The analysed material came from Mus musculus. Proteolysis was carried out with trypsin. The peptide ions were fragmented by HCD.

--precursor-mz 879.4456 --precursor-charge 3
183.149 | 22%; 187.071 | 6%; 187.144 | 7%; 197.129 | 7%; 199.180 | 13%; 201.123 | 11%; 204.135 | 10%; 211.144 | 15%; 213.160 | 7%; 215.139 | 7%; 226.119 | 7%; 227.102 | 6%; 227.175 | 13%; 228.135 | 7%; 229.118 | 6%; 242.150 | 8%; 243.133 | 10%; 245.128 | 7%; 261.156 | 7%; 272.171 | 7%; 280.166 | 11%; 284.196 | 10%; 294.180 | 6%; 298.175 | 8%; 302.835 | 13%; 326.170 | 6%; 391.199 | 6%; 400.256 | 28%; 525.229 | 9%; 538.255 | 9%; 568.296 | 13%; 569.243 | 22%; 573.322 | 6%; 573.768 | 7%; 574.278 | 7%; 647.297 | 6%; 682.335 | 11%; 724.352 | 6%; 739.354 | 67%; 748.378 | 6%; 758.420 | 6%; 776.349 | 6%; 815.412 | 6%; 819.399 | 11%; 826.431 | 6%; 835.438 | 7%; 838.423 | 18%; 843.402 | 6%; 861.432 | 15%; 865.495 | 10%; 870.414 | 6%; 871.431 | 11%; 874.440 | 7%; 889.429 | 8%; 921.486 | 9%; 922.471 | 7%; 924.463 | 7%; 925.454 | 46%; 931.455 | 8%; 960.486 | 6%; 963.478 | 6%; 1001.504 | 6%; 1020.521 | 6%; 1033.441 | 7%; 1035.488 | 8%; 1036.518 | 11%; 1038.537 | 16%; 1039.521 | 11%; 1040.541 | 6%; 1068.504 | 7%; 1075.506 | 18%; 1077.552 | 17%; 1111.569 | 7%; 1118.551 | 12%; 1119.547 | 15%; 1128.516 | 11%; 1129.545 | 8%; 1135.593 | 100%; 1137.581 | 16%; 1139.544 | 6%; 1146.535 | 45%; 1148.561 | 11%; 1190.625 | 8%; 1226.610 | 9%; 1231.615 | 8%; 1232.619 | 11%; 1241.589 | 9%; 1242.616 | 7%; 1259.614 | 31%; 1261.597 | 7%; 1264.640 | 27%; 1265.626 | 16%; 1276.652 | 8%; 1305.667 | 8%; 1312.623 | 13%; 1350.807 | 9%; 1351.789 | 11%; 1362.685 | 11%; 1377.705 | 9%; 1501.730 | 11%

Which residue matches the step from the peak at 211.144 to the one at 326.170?
The difference is 115.026, which corresponds to aspartate (D), residue mass 115.027.

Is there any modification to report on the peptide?
Yes (carbamidomethylation on C23).

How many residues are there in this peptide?
It contains 24 residues.

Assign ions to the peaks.
183.149 (a2), 187.071 (EG internal), 199.180 (LI-CO internal), 201.123 (VT internal), 211.144 (b2), 215.139 (IE-CO internal), 227.102 (EP internal), 227.175 (LI internal), 242.150 (GAL internal), 243.133 (IE internal), 298.175 (a3), 326.170 (b3), 568.296 (y10 2+), 569.243 (y4), 647.297 (PDSVTF internal), 682.335 (y5), 739.354 (y6), 838.423 (y7), 861.432 (a8), 871.431 (b8-H2O), 874.440 (y16 2+), 889.429 (b8), 925.454 (y8), 1020.521 (y9-H2O), 1038.537 (y9), 1075.506 (b10), 1118.551 (y10-NH3), 1119.547 (y10-NH3 13C), 1128.516 (b11-H2O), 1135.593 (y10), 1146.535 (b11), 1231.615 (a12), 1232.619 (a12 13C), 1241.589 (b12-H2O), 1259.614 (b12), 1264.640 (y11), 1377.705 (y12), 1501.730 (b14)

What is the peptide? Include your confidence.
LPDSVTFEEGALIEPLSVGIYAC(+57.02)R (99%)

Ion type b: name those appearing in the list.
b2, b3, b8, b10, b11, b12 and b14.

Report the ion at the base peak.
The m/z 1135.593 peak is y10, meaning the last 10 residues (PLSVGIYACR), charge 1+.

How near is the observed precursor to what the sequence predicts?
The theoretical m/z is 879.4474, which gives an error of -2.0 ppm.

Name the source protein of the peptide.
Sorbitol dehydrogenase (Sord, Q64442), residues 143 to 166.